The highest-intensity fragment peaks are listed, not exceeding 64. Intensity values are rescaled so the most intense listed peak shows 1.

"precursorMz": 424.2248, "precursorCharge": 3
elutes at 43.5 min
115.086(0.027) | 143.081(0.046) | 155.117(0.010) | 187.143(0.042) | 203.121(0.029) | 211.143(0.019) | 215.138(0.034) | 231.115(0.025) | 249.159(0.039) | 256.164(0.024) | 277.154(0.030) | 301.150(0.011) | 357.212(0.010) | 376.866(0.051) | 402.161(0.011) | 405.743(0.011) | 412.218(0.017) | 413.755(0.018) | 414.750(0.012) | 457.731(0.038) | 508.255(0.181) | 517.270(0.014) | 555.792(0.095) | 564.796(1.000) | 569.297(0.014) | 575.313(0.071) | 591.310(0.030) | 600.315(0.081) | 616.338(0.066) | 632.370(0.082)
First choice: AALTALQ[+0.9840]TESHK (0.85) or something else (0.15)
Modified residues: deamidation on Q7; Bond coverage: 5 of 11; Measured neutral mass: 1269.653 Da; Stretches of unproven order: A5-Q7, T8-K12
Fragment matches: [(564.796, "y10(2+)"), (508.255, "y9(2+)"), (555.792, "y10-18(2+)"), (600.315, "y11(2+)"), (376.866, "y10(3+)"), (143.081, "b2"), (187.143, "int LT-28"), (457.731, "y8(2+)"), (215.138, "int LT"), (591.310, "y11-18(2+)"), (115.086, "a2"), (256.164, "b3"), (301.150, "y5(2+)"), (357.212, "b4")]

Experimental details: Peptides were produced with trypsin as the protease. Instrument: LTQ Orbitrap Velos (fragmentation by CID).